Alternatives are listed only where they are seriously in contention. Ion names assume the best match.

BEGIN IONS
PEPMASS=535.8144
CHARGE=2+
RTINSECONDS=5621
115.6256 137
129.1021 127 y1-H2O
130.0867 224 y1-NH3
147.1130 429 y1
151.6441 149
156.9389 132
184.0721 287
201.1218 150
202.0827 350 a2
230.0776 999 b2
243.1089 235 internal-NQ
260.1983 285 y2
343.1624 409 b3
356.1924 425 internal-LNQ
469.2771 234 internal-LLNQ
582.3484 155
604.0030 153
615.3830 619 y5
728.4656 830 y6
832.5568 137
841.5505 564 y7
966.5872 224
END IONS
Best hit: NDLLNQILK
Confidence: 99%
Theoretical neutral mass: 1069.6132 Da; Error: +1.0 ppm; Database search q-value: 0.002; Source protein: SEA domain-containing protein (RvY_16129-2, A0A1D1VXD7); Neutral mass: 1069.614 Da

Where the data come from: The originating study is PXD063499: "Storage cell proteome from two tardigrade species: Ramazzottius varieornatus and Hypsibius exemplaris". Species in the dataset: Ramazzottius varieornatus and Hypsibius exemplaris. The sample: material: storage cells; treatment: starved 48 h. For digestion, trypsin was used. Instrument = Orbitrap Exploris 480; fragmentation = HCD.